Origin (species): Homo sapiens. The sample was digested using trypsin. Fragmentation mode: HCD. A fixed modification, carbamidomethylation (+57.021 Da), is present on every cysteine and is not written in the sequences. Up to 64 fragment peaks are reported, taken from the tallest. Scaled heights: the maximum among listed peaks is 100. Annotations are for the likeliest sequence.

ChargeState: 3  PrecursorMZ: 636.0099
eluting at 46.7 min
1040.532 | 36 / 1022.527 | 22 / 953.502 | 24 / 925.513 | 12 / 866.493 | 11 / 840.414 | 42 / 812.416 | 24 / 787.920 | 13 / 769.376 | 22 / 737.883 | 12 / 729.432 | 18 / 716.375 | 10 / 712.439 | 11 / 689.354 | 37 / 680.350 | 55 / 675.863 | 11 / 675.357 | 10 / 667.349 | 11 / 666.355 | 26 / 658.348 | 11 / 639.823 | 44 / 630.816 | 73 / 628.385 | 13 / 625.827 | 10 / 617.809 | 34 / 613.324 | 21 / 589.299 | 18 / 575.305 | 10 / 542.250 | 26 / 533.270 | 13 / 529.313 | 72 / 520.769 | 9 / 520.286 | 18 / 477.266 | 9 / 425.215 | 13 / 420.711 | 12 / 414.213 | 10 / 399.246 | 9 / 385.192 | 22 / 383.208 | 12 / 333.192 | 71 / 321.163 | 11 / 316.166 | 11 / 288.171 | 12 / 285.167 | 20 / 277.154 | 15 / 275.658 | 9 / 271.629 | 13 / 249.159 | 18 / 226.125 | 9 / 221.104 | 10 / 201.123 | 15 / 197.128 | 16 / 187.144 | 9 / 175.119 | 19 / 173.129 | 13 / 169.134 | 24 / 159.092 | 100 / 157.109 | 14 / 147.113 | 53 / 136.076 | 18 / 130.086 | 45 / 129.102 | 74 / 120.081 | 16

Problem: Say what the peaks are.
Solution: 147.11 is y1 +K, 333.19 is y2 +W, 529.31 is y4 +PV, 628.39 is y5 +V, 729.43 is y6 +T, 866.49 is y7 +H, 477.27 is y8++ +S, 285.17 is b2 +RQ, 542.25 is b4 +PC, 271.63 is b4++, 321.16 is b5++ +V, 769.38 is b6 +Q, 385.19 is b6++, 840.41 is b7 +A, 420.71 is b7++, 953.50 is b8 +L, 1040.53 is b9 +S, 520.77 is b9++, 589.30 is b10++ +H, 639.82 is b11++ +T, 689.35 is b12++ +V, 737.88 is b13++ +P, 129.10 is y1-H2O, 130.09 is y1-NH3, 316.17 is y2-NH3, 1022.53 is b9-H2O, 630.82 is b11-H2O++, 680.35 is b12-H2O++, 812.42 is a7, 169.13 is int(VP-CO), 173.13 is int(LS-CO), 197.13 is int(VP), 201.12 is int(LS), 383.21 is int(PVW), 425.22 is int(SHTV), 159.09 is imm(W)

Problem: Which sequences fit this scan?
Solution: RQPCVQALSHTVPVWK
ID confidence: very strong

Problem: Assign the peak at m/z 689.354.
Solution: m/z: 689.354 | Ion: b12++ | Description: the first 12 residues (RQPCVQALSHTV), charge 2+